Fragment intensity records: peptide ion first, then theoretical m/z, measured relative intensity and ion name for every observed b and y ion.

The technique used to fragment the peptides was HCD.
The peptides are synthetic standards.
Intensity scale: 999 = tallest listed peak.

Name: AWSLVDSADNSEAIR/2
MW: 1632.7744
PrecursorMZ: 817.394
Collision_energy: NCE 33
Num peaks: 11
175.119 999 y1
258.124 317 b2
345.156 309 b3
359.240 160 y3
672.335 176 b6
689.358 258 y6
804.385 190 y7
962.454 494 y9
1077.481 722 y10
1176.549 364 y11
1376.665 247 y13

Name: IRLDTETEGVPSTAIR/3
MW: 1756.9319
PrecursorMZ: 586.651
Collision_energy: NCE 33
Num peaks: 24
175.119 114 y1
270.192 8 b2
288.203 17 y2
322.690 238 y6^2
359.240 23 y3
372.224 4 y7^2
383.277 5 b3
415.224 17 b7^2
460.288 75 y4
479.746 10 b8^2
498.303 58 b4
508.256 7 b9^2
547.320 187 y5
599.351 30 b5
644.373 999 y6
700.357 7 b13^2
728.394 124 b6
743.441 21 y7
800.462 86 y8
829.441 61 b7
929.505 17 y9
958.484 77 b8
1015.505 552 b9
1114.574 103 b10

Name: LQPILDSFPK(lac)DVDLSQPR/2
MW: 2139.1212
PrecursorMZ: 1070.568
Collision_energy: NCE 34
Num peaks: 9
175.119 902 y1
242.150 288 b2
272.172 195 y2
339.203 681 b3
452.287 999 b4
565.371 331 b5
680.398 410 b6
767.430 209 b7
929.469 351 y8

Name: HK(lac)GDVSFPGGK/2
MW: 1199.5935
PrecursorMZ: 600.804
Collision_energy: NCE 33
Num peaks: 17
147.113 257 y1
204.134 139 y2
261.156 161 y3
338.182 409 b2
358.208 999 y4
395.204 17 b3
505.277 72 y5
510.231 105 b4
532.275 33 y10^2
592.309 77 y6
609.299 85 b5
691.377 48 y7
696.331 108 b6
806.404 23 y8
843.400 199 b7
863.426 299 y9
1063.542 131 y10

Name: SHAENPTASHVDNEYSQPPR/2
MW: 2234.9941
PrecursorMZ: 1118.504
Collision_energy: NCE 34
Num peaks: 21
175.119 427 y1
225.098 999 b2
272.172 94 y2
296.135 651 b3
369.224 589 y3
425.178 430 b4
497.283 143 y4
539.221 604 b5
584.315 157 y5
747.378 371 y6
808.358 149 b8
849.398 203 y15^2
990.464 715 y8
1006.459 159 y18^2
1105.491 447 y9
1204.559 406 y10
1341.618 397 y11
1428.650 649 y12
1499.687 318 y13
1697.788 793 y15
1811.831 121 y16

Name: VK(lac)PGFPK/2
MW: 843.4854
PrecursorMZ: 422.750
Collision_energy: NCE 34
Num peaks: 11
147.113 356 y1
244.166 999 y2
273.158 33 y5^2
300.192 86 b2
301.171 25 b5^2
373.216 22 y6^2
391.234 103 y3
448.255 95 y4
545.308 603 y5
601.334 267 b5
745.424 52 y6

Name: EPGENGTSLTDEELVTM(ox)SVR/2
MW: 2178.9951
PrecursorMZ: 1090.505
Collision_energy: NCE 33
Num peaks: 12
175.119 572 y1
361.219 316 y3
508.255 218 y4
609.302 999 y5
708.371 456 y6
821.455 452 y7
950.498 302 y8
1079.540 440 y9
1194.567 516 y10
1295.615 818 y11
1495.731 528 y13
1653.800 216 y15

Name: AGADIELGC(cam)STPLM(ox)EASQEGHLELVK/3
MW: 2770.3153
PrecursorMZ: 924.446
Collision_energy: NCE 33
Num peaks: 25
129.066 148 b2
147.113 373 y1
200.103 179 b3
246.181 135 y2
315.130 999 b4
359.265 207 y3
428.214 242 b5
488.308 192 y4
557.257 315 b6
601.392 102 y5
670.341 58 b7
670.346 58 y12^2
727.362 54 b8
738.451 63 y6
795.472 186 y7
848.932 254 y15^2
899.456 80 y16^2
924.515 135 y8
1085.973 72 b21^2
1139.605 358 y10
1210.643 151 y11
1339.685 185 y12
1486.721 305 y13
1599.805 48 y14
1696.857 194 y15

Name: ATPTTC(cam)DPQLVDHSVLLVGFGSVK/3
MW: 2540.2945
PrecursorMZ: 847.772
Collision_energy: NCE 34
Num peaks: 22
147.113 237 y1
173.092 164 b2
246.181 103 y2
333.213 148 y3
390.235 223 y4
537.303 153 y5
594.325 684 y6
693.393 239 y7
806.477 257 y8
898.009 999 y17^2
919.561 377 y9
955.523 175 y18^2
1018.630 224 y10
1035.538 72 y19^2
1086.062 272 y20^2
1105.662 333 y11
1136.586 199 y21^2
1185.112 124 y22^2
1242.720 155 y12
1357.747 282 y13
1456.816 168 y14
1795.011 94 y17

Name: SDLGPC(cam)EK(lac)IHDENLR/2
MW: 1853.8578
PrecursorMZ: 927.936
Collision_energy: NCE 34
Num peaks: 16
175.119 297 y1
203.066 80 b2
288.203 92 y2
316.150 62 b3
373.172 63 b4
402.246 154 y3
531.289 367 y4
548.791 29 y8^2
646.315 371 y5
741.854 18 y11^2
770.365 399 y12^2
783.374 999 y6
896.458 577 y7
1096.575 369 y8
1225.617 232 y9
1539.722 199 y12

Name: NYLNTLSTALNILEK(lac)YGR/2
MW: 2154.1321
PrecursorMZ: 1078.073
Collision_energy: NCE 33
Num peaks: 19
175.119 446 y1
232.140 178 y2
278.114 409 b2
391.198 529 b3
395.204 185 y3
505.241 75 b4
595.320 310 y4
606.288 83 b5
724.362 190 y5
837.446 298 y6
950.531 200 y7
1064.573 364 y8
1177.658 500 y9
1248.695 327 y10
1349.742 267 y11
1436.774 999 y12
1549.858 354 y13
1650.906 218 y14
1764.949 256 y15